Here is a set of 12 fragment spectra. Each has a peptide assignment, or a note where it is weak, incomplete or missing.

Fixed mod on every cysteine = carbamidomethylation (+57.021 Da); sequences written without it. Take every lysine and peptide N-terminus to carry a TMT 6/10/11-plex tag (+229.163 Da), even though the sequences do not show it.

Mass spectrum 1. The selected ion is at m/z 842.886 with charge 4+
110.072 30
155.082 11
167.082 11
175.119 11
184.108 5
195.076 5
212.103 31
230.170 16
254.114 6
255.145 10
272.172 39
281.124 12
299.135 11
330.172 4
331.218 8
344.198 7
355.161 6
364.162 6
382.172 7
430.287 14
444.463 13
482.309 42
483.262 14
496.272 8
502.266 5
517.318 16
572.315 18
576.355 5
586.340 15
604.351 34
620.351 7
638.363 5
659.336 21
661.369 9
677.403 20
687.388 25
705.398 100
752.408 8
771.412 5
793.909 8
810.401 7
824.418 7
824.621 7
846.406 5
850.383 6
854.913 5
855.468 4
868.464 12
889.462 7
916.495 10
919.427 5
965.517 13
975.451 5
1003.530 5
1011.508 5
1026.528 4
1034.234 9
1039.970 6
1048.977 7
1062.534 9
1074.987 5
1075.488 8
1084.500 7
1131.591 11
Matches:
  TVSSTPNSTAEEESHDLTEHHNSS(+79.97)PLPR | 90%
  TVSSTPNSTAEEESHDLTEHHNS(+79.97)SPLPR | 10%
The peaks do not settle the modification site.
Elemental formula: C133[13C]4H216N40[15N]O56P; Order not shown by the fragments: P6-N7, T9-H21, N22-S24, P25-L26
Fragment matches (top candidate):
110.072 → immonium H
175.119 → y1
184.108 → int. PN-28
212.103 → int. PN
230.170 → tag ion
255.145 → y2-17
272.172 → y2
281.124 → int. PNS-18
299.135 → int. PNS
331.218 → b1
430.287 → b2
482.309 → y4
517.318 → b3
576.355 → a4
586.340 → b4-18
604.351 → b4
638.363 → y6-98
677.403 → a5
687.388 → b5-18
705.398 → b5
752.408 → y7-98
850.383 → y7
854.913 → y15-98^2
889.462 → y8-98
916.495 → b7
919.427 → y16-98^2
1003.530 → b8
1026.528 → y9-98

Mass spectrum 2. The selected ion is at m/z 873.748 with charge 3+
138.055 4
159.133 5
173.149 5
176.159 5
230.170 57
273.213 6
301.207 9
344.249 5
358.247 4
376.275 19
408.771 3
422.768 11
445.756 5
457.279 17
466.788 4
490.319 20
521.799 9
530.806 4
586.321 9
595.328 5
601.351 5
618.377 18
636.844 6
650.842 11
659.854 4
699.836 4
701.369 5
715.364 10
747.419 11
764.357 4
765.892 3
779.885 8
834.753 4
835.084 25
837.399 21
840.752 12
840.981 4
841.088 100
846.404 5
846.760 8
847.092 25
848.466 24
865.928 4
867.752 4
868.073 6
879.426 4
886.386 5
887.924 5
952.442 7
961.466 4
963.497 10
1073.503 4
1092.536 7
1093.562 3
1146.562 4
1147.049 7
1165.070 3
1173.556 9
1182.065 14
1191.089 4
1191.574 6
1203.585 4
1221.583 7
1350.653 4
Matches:
  AGKES(+79.97)EEEEEDTEQNK | 99%
Elemental formula: C96[13C]12H175N23[15N]3O46P; From protein: Nucleolar and coiled-body phosphoprotein 1 (Nolc1, P41777); Position in protein: 563-578; Taxon: Rattus norvegicus; Order not shown by the fragments: G2-K3, S5-E8
Fragment matches:
230.170 → tag ion
273.213 → a1
301.207 → b1
358.247 → b3^2
376.275 → y1
422.768 → b4^2
457.279 → b5-98^2
490.319 → y2
521.799 → b6-98^2
586.321 → b7-98^2
601.351 → y3-17
618.377 → y3
650.842 → b8-98^2
699.836 → b8^2
715.364 → b9-98^2
747.419 → y4
764.357 → b9^2
779.885 → b10-98^2
837.399 → b11-98^2
841.088 → precursor-98^3
848.466 → y5
867.752 → precursor-18^3
868.073 → precursor-17^3
886.386 → b11^2
887.924 → b12-98^2
952.442 → b13-98^2
963.497 → y6
1073.503 → b15-98^2
1092.536 → y7
1221.583 → y8

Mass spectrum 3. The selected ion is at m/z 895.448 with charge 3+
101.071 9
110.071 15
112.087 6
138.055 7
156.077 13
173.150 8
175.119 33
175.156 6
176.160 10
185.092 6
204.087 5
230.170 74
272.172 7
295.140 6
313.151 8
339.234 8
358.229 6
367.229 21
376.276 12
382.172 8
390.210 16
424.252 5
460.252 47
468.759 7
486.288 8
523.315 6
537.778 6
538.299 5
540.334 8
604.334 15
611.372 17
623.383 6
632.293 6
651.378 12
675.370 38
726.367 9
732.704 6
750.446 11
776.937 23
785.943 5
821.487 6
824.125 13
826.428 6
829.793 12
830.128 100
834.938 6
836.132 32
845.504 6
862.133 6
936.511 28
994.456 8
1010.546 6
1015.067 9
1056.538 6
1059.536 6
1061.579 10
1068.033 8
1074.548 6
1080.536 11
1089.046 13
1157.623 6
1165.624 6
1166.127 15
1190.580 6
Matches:
  HGGGIVADLS(+79.97)QQS(+79.97)LKDGVER | 99%
Elemental formula: C102[13C]8H186N30[15N]2O41P2; Order not shown by the fragments: L9-S13, L14-D16, G17-E19
Fragment matches:
101.071 → immonium Q
110.071 → immonium H
112.087 → immonium R-17
175.119 → y1
230.170 → tag ion
339.234 → a1
367.229 → b1
424.252 → b2
460.252 → y4
468.759 → b8^2
523.315 → y7^2
538.299 → b4
623.383 → a5
651.378 → b5
750.446 → b6
821.487 → b7
936.511 → b8

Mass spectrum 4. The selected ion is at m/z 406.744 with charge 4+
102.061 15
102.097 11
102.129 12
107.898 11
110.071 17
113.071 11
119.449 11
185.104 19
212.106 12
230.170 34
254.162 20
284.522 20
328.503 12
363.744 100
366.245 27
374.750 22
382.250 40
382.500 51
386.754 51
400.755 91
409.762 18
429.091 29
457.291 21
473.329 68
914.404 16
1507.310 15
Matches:
  KGSS(+79.97)PRPK | 90%
Elemental formula: C60[13C]12H126N16[15N]3O20P; Order not shown by the fragments: K1-S3, P5-R6, P7-K8
Fragment matches:
230.170 → tag ion
254.162 → int. PR
363.744 → y4^2
366.245 → b3^2
382.250 → precursor-98^4
382.500 → precursor-98^4 isotope
400.755 → b4-98^2
473.329 → y2

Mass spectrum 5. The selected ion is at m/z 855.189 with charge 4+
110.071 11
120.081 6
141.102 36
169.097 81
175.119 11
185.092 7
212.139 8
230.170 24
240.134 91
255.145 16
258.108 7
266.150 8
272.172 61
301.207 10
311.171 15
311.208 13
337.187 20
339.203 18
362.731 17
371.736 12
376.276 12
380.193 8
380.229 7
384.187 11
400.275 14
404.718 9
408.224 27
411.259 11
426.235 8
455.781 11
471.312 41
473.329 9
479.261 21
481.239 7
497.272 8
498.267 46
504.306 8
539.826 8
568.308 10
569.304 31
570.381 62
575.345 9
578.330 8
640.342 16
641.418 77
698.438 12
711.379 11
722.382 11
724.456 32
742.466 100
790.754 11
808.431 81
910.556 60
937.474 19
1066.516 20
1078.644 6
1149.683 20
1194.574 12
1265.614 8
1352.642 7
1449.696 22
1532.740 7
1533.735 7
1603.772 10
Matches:
  AVAVATPAPAAPAAVSAAAT(+79.97)PSAQEEPAAAPEPR | 80%
  AVAVATPAPAAPAAVS(+79.97)AAATPSAQEEPAAAPEPR | 15%
The peaks do not settle the modification site.
From protein: Serine and arginine repetitive matrix 1 (Srrm1, F7FND9); Position in protein: 853-886; Taxon: Rattus norvegicus
Fragment matches (top candidate):
141.102 → int. PA-28
169.097 → int. PA
175.119 → y1
185.092 → int. PS
230.170 → tag ion
240.134 → int. APA
255.145 → y2-17
258.108 → int. QE
266.150 → int. PAP
272.172 → y2
301.207 → b1
311.171 → int. APAA
337.187 → int. PAPA
339.203 → int. PAAV
384.187 → y3-17
400.275 → b2
404.718 → y8^2
408.224 → int. PAPAA
426.235 → int. PAAVS
471.312 → b3
479.261 → int. PAAPAA
481.239 → y4-17
497.272 → int. PAAVSA
498.267 → y4
569.304 → y5
570.381 → b4
640.342 → y6
641.418 → b5
711.379 → y7
724.456 → b6-18
742.466 → b6
808.431 → y8
910.556 → b8
937.474 → y9
1066.516 → y10
1078.644 → b10
1149.683 → b11
1194.574 → y11
1265.614 → y12
1352.642 → y13
1449.696 → y14
1532.740 → y15-98
1533.735 → y15-98 isotope
1603.772 → y16-98

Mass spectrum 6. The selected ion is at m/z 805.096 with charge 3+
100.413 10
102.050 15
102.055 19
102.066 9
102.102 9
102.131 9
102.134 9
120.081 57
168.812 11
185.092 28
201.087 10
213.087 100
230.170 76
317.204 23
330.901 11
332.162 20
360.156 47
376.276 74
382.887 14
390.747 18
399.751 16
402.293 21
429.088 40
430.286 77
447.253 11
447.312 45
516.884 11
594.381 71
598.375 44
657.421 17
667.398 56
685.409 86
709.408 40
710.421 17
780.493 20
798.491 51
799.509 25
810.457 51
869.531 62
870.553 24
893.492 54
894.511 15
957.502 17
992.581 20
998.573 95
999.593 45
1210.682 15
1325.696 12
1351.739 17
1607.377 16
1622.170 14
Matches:
  SLPASLAEPDFVM(+15.99)TDFAK | 99%
Elemental formula: C104[13C]8H175N21[15N]2O33S; From protein: Ubiquitin-like modifier-activating enzyme 1 (Uba1, Q5U300); Position in protein: 305-322; Taxon: Rattus norvegicus; Order not shown by the fragments: P3-A4, P9-M13
Fragment matches:
102.055 → immonium E
120.081 → immonium F
185.092 → int. PD-28
201.087 → int. AE
213.087 → int. PD
230.170 → tag ion
317.204 → b1
360.156 → int. PDF
376.276 → y1
402.293 → a2
430.286 → b2
447.312 → y2
594.381 → y3
598.375 → b4
667.398 → b5-18
685.409 → b5
709.408 → y4
798.491 → b6
810.457 → y5
869.531 → b7
893.492 → y6-64
998.573 → b8

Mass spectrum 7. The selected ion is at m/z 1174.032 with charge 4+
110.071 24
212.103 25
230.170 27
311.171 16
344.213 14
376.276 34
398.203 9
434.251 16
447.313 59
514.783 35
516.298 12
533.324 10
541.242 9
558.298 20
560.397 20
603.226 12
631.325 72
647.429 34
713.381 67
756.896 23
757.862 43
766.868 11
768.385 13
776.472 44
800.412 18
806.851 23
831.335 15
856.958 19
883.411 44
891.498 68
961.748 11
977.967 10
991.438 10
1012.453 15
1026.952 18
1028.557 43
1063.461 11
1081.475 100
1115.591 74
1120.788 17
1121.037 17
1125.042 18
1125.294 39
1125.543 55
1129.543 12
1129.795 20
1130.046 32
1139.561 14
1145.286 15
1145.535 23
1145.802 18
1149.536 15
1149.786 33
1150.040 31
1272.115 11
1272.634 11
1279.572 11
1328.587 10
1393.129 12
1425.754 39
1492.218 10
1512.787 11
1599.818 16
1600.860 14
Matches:
  NTADHDES(+79.97)PPRT(+79.97)PTGNAPSSESDIDISSPNVSHDESIAK | 90%
  NTADHDES(+79.97)PPRTPT(+79.97)GNAPSSESDIDISSPNVSHDESIAK | 5%
The peaks do not settle the modification site.
Elemental formula: C182[13C]8H302N52[15N]2O80P2; From protein: Histone acetyltransferase KAT7 (Kat7, Q810T5); Position in protein: 118-156; Taxon: Rattus norvegicus; Order not shown by the fragments: T2-A3, S8-T12, P13-A17, P18-D25, P29-V31
Fragment matches (top candidate):
110.071 → immonium H
212.103 → int. PN
230.170 → tag ion
311.171 → int. PNV
344.213 → b1
376.276 → y1
398.203 → int. SPNV
447.313 → y2
514.783 → y7^2
516.298 → b3
541.242 → b8-98^2
558.298 → y8^2
560.397 → y3
603.226 → int. PSSESD
631.325 → b4
647.429 → y4
713.381 → y11^2
756.896 → y12^2
768.385 → b5
776.472 → y5
800.412 → y13^2
806.851 → b12-98^2
856.958 → y14^2
883.411 → b6
891.498 → y6
991.438 → b16-98^2
1012.453 → b7
1026.952 → b17-98^2
1028.557 → y7
1081.475 → b8-98
1115.591 → y8
1149.536 → precursor-98^4
1149.786 → precursor-98^4 isotope
1150.040 → precursor-98^4 2nd isotope
1272.115 → y22^2
1425.754 → y11
1492.218 → y27^2
1512.787 → y12
1599.818 → y13

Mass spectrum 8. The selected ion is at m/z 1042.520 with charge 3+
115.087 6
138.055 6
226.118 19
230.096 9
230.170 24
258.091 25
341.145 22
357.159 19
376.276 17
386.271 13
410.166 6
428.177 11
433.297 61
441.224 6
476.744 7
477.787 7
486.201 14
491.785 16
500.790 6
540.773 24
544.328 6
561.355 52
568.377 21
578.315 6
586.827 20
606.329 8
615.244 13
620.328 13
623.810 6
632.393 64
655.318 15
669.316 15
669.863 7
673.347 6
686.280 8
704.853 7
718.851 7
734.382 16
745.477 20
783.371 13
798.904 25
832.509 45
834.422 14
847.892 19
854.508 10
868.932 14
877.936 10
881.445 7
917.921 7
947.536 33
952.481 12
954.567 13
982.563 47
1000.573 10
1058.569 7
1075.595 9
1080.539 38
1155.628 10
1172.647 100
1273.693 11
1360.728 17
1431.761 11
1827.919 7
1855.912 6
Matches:
  RIS(+79.97)SGAAQPCVEEASTPQDSLAQGK | 60%
  RISS(+79.97)GAAQPCVEEASTPQDSLAQGK | 35%
The peaks do not settle the modification site.
From protein: Helicase with zinc finger (Helz, A0A8I6AMR5); Position in protein: 1799-1823; Taxon: Rattus norvegicus
Fragment matches (top candidate):
226.118 → int. QP
230.096 → int. PC-28
230.170 → tag ion
258.091 → int. PC
341.145 → int. PQD
357.159 → int. PCV
376.276 → y1
386.271 → b1
428.177 → int. PQDS
433.297 → y2
441.224 → b6^2
476.744 → b7^2
486.201 → int. PCVE
491.785 → b8-98^2
540.773 → b8^2
544.328 → y3-17
561.355 → y3
568.377 → b3-98
578.315 → y9-17^2
586.827 → y9^2
615.244 → int. PCVEE
620.328 → b10-98^2
632.393 → y4
669.316 → b10^2
669.863 → b11-98^2
686.280 → int. PCVEEA
718.851 → b11^2
734.382 → b12-98^2
745.477 → y5
783.371 → b12^2
798.904 → b13-98^2
832.509 → y6
834.422 → b14-98^2
847.892 → b13^2
854.508 → b7-98
877.936 → b15-98^2
881.445 → b6
917.921 → b15-18^2
947.536 → y7
952.481 → b7
982.563 → b8-98
1058.569 → y8-17
1075.595 → y8
1080.539 → b8
1155.628 → y9-17
1172.647 → y9
1273.693 → y10
1360.728 → y11
1431.761 → y12
1855.912 → b16-98

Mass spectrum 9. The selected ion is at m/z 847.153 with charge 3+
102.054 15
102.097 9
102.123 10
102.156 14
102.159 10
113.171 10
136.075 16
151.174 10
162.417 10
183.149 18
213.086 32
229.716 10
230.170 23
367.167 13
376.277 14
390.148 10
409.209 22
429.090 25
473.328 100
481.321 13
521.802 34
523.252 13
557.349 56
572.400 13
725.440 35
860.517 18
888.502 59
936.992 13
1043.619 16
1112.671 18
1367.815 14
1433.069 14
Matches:
  VLDPAYPDITLPLNSEVPK | 90%
Elemental formula: C112[13C]8H193N23[15N]2O34; From protein: Ubiquitin conjugation factor E4 (Ube4b, A0A8I6GAW9); Position in protein: 943-961; Taxon: Rattus norvegicus; Order not shown by the fragments: V1-D3, P4-A5, P7-E16
Fragment matches:
102.054 → immonium E
136.075 → immonium Y
213.086 → int. DP
230.170 → tag ion
376.277 → y1
473.328 → y2
557.349 → b3
572.400 → y3
725.440 → b5
888.502 → b6

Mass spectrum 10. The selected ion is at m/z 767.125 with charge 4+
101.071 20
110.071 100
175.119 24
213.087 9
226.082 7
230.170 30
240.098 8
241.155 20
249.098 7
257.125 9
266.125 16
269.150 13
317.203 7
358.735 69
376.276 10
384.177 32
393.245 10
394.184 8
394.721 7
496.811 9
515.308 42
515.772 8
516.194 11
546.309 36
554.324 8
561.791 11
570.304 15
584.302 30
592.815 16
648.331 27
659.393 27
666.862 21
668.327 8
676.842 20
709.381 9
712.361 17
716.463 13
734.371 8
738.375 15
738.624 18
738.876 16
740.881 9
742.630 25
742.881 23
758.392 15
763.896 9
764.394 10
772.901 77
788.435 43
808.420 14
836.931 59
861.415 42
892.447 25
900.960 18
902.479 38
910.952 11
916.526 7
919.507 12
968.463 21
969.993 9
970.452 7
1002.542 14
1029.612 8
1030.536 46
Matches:
  STQLENQHQGAPDTSDLMS(+79.97)PSKR | 99%
Elemental formula: C118[13C]8H208N35[15N]2O47PS; From protein: Integrator complex subunit 10 (Ints10, A0ABK0M081); Position in protein: 266-288; Taxon: Rattus norvegicus; Order not shown by the fragments: T2-Q3, P12-S19, P20-K22
Fragment matches:
101.071 → immonium Q
110.071 → immonium H
175.119 → y1
213.087 → int. PD
230.170 → tag ion
257.125 → int. QGA
266.125 → int. QH
317.203 → b1
358.735 → y4^2
393.245 → y5-98^2
394.184 → int. QHQ
515.308 → y7-98^2
516.194 → int. PDTSD
546.309 → b3
584.302 → b8^2
648.331 → b9^2
659.393 → b4
666.862 → y10-98^2
668.327 → b10-17^2
676.842 → b10^2
712.361 → b11^2
716.463 → y4
742.630 → precursor-98^4
742.881 → precursor-98^4 isotope
772.901 → y12-98^2
788.435 → b5
808.420 → y13-98^2
836.931 → y14-98^2
900.960 → y15-98^2
902.479 → b6
916.526 → y6-98
1002.542 → a7
1029.612 → y7-98
1030.536 → b7

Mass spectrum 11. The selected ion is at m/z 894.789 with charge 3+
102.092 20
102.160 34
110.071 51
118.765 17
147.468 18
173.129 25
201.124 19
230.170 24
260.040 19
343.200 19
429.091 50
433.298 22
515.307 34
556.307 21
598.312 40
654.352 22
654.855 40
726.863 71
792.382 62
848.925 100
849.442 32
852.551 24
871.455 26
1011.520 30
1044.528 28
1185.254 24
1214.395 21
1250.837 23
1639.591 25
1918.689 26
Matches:
  GVEPSTEDLSAHMLPLDSQGASLV | 60%
Fragment matches:
110.071 → immonium H
173.129 → int. LS-28
201.124 → int. LS
230.170 → tag ion
515.307 → b3
556.307 → y6-18
726.863 → b12^2
792.382 → b13^2
848.925 → b14^2
871.455 → y9-18

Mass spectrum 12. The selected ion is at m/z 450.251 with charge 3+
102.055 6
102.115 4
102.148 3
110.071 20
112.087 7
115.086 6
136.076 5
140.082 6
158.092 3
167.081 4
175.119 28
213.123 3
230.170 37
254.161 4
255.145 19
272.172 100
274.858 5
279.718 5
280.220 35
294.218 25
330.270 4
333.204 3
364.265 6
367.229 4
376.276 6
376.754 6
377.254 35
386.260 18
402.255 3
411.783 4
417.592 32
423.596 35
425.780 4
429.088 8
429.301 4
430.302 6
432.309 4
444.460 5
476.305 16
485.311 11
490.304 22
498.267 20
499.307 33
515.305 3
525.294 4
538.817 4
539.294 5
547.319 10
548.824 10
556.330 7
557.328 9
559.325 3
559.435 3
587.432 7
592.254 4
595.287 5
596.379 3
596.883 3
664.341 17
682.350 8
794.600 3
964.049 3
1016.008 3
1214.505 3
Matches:
  KPS(+79.97)PEPR | 99%
Elemental formula: C51[13C]8H100N13[15N]2O18P; Order not shown by the fragments: P2-S3, P4-E5
Fragment matches:
102.055 → immonium E
112.087 → immonium R-17
158.092 → y1-17
175.119 → y1
230.170 → tag ion
254.161 → y2-18
255.145 → y2-17
272.172 → y2
294.218 → b1^2
377.254 → b3-98^2
417.592 → precursor-98^3
425.780 → b4-98^2
490.304 → b5-98^2
498.267 → y4
539.294 → b5^2
559.435 → a1
587.432 → b1
664.341 → y6-98

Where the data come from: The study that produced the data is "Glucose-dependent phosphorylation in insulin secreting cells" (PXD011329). The sample derives from Rattus norvegicus. Proteins were proteolysed with trypsin. The measurements were made on LTQ Orbitrap Elite.